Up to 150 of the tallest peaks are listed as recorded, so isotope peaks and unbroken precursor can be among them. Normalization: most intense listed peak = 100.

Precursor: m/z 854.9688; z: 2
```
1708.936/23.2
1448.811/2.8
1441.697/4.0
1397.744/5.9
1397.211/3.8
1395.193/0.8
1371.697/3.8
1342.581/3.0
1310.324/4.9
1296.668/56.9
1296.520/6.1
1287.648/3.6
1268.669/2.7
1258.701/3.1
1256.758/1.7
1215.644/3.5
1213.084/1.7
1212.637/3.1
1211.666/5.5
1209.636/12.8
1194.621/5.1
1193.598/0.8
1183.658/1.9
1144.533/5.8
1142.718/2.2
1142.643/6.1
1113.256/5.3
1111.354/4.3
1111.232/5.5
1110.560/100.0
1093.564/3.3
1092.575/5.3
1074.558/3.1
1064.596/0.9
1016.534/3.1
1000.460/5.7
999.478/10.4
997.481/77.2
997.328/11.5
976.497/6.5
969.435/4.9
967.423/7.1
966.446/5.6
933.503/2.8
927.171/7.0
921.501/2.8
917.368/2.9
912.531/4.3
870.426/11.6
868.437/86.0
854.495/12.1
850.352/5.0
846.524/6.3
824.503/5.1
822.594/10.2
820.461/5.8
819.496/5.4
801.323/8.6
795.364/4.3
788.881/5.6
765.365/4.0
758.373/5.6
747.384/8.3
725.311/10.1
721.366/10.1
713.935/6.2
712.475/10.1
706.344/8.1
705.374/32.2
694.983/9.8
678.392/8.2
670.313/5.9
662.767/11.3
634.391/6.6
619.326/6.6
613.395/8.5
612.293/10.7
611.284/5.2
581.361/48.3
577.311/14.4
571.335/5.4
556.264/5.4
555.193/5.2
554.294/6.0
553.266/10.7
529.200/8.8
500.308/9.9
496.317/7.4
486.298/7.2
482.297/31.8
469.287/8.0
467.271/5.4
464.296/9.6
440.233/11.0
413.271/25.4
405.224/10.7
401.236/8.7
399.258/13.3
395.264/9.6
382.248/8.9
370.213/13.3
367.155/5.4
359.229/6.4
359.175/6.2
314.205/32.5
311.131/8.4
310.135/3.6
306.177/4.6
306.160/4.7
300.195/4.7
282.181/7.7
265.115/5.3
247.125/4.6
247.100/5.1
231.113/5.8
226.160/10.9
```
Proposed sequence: SLLVSVLEYQTAVMR
Confidence in the match: confident
Runners-up: none
Modifications: none
Molecular formula: C76H129N19O23S
Mass error: +0.1 ppm
Matched intensity: 52%
Organism: Homo sapiens
Specificity: one end was not made by the enzyme
Explained peaks: 282.181 internal LVS-H2O, 300.195 internal LVS, 306.160 y2, 314.205 b3, 395.264 b4-H2O, 399.258 internal LVSV, 405.224 y3, 413.271 b4, 482.297 b5-H2O, 500.308 b5, 577.311 y5, 581.361 b6-H2O, 705.374 y6, 712.475 b7, 868.437 y7, 997.481 y8, 1110.560 y9, 1209.636 y10, 1215.644 b11-H2O, 1296.668 y11, 1708.936 precursor

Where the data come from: Sample: Homo sapiens. Peptides were generated by digestion with trypsin. Mass spectrometer: timsTOF Pro. Fragment m/z values are singly charged equivalents where a charge could be assigned, and as recorded otherwise.